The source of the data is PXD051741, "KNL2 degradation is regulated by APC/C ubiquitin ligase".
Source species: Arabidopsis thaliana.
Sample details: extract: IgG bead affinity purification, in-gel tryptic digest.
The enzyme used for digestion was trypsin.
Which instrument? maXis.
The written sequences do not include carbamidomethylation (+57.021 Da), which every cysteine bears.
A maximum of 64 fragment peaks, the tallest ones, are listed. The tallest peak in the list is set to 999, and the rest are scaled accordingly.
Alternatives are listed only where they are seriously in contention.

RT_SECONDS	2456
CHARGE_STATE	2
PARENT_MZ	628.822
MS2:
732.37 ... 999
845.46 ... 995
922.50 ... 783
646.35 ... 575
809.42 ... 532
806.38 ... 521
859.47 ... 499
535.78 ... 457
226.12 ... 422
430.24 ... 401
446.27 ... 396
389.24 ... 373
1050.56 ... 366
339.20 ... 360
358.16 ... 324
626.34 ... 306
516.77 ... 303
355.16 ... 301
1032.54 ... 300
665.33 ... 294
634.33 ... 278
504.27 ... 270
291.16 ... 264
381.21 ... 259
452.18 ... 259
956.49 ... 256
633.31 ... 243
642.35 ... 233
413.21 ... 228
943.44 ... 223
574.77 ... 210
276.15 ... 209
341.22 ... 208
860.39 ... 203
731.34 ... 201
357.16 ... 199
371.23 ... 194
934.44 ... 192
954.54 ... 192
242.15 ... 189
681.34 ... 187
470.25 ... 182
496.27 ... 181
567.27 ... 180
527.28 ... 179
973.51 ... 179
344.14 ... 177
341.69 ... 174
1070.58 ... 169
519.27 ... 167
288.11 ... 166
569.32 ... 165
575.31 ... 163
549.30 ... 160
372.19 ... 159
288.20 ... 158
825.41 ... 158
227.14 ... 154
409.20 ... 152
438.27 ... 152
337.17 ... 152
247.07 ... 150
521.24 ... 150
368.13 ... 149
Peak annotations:
  732.37 y6
  845.46 y7
  535.78 y9++
  389.24 y3
  339.20 internal PQL
  358.16 internal EDL
  504.27 y4
  956.49 y8-NH3
  633.31 y5
  276.15 y2
  371.23 y3-H2O
  527.28 y9-NH3++
  973.51 y8
  344.14 internal VED
  1070.58 y9
  438.27 internal PQLV
Possible sequences:
- ADPQLVEDLEK: almost certain
PTMs: none
Calculated monoisotopic mass: 1255.6296 Da
Explained intensity: 31%
Bond coverage: 8 of 10
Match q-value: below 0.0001
Neutral mass: 1255.629 Da
Residues the ladder does not order: A1-D2, E10-K11